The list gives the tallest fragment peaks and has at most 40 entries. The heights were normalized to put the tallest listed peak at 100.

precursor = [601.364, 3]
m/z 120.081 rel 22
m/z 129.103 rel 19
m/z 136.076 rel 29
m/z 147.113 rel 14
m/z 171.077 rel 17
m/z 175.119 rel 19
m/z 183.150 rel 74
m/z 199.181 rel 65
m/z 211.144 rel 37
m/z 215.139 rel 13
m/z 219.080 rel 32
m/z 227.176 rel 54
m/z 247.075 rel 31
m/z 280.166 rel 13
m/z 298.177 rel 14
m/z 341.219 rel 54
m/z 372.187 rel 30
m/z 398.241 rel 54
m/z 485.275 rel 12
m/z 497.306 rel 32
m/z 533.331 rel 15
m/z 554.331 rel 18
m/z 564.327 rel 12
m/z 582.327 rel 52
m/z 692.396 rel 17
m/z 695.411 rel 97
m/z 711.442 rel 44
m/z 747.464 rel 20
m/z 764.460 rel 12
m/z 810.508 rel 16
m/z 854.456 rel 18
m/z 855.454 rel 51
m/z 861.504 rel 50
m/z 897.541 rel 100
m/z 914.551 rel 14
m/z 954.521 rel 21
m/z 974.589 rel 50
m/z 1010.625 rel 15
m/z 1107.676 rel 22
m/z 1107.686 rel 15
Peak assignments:
m/z 147.113: y1
m/z 341.219: y3
m/z 398.241: y4
m/z 497.306: y5
m/z 711.442: y7
m/z 810.508: y8
m/z 897.541: y9
m/z 1010.625: y10
m/z 1107.676: y11
m/z 372.187: b4
m/z 582.327: b6
m/z 695.411: b7
m/z 129.103: y1-18
m/z 764.460: y15-18^2
m/z 554.331: a6
m/z 183.150: int PL-28
m/z 199.181: int LI-28
m/z 211.144: int PL
m/z 215.139: int TI
m/z 227.176: int LI
m/z 280.166: int PIS-18
m/z 298.177: int PIS
Ranking:
- AGKDPLIPISVTIVGPPK	0.99
Modifications: none
Calculated monoisotopic mass: 1801.0713 Da
Bond coverage: 11 of 17
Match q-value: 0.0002
Organism: Trypanosoma brucei
Neutral mass: 1801.070 Da
Residues the ladder does not order: A1-D4, P5-L6, T12-I13

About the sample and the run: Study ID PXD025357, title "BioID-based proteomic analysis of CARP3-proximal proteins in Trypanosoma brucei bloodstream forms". Species of origin: Trypanosoma brucei. The study asks which proteins lie close to the flagellar tip protein CARP3, which is needed for social motility and tsetse fly salivary gland colonization in Trypanosoma brucei. The sample: material: cells; time: bloodstream form. The protein sample was treated with trypsin for digestion. The instrument in this experiment was Q Exactive. Fragment peaks have been charge-reduced to 1+ wherever their charge could be determined.